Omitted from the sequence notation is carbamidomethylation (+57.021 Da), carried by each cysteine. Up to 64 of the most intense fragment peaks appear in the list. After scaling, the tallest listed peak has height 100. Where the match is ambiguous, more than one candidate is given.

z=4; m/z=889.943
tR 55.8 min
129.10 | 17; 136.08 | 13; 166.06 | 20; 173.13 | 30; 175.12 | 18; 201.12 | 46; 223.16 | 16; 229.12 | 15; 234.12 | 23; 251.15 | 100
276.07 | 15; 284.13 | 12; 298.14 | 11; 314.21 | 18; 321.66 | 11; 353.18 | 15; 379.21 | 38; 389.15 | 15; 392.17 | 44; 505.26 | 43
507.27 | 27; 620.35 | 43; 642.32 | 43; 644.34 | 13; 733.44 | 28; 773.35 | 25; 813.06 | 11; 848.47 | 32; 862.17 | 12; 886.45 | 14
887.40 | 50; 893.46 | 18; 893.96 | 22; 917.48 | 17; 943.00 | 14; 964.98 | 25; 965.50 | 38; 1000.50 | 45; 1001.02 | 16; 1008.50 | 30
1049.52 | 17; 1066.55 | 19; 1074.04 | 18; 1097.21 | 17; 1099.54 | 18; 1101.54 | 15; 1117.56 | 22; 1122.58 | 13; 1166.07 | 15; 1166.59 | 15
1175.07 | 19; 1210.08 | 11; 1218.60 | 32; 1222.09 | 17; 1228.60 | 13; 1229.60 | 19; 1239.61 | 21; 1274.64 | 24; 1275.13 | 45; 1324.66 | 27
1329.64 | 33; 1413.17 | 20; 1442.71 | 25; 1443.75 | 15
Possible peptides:
  LHQQLLDCLSDSFDVTNKLTEVLNMHLGCR	0.99
Mods: only the fixed ones
Intensity explained: 69%
Cleavages seen: 24 of 29
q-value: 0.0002
Protein: Single-pass membrane and coiled-coil domain-containing protein 3 (SMCO3, A2RU48)
Protein positions: 21-50
Organism: Homo sapiens
Stretches of unproven order: L1-H2, F13-D14, T16-K18, G28-C29
Peak annotations: internal LS-CO (173.13), y1 (175.12), internal LS (201.12), a2 (223.16), internal LD (229.12), b2 (251.15), internal DC (276.07), y5^2 (321.66), b3 (379.21), internal LDC (389.15), y3 (392.17), y4 (505.26), b4 (507.27), b5 (620.35), y5 (642.32), b6 (733.44), y6 (773.35), b7 (848.47), y7 (887.40), y15^2 (893.46), y15^2+i (893.96), y16^2 (943.00), y8 (1000.50), b8 (1008.50), b18-NH3^2 (1049.52), y18^2 (1074.04), y9 (1099.54), y19^2 (1117.56), y20-H2O^2 (1166.07), y20^2 (1175.07), y21-NH3^2 (1210.08), y21^2 (1218.60), y10 (1228.60), b21^2 (1229.60), y22^2 (1275.13), y11 (1329.64), y12 (1442.71)

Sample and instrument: This one is from Homo sapiens. Lens regions homogenized and split into water-soluble, urea-soluble and urea-insoluble fractions; reduced, alkylated, trypsin-digested, STAGE-tip cleaned; nanoLC C18 90-min gradient, Q Exactive Plus, data-dependent HCD MS/MS. Conditions of this sample: material: lens fiber cells; extract: urea-insoluble fraction; lens region: outer nucleus. Proteins were proteolysed with trypsin. MS2 fragmentation method: HCD.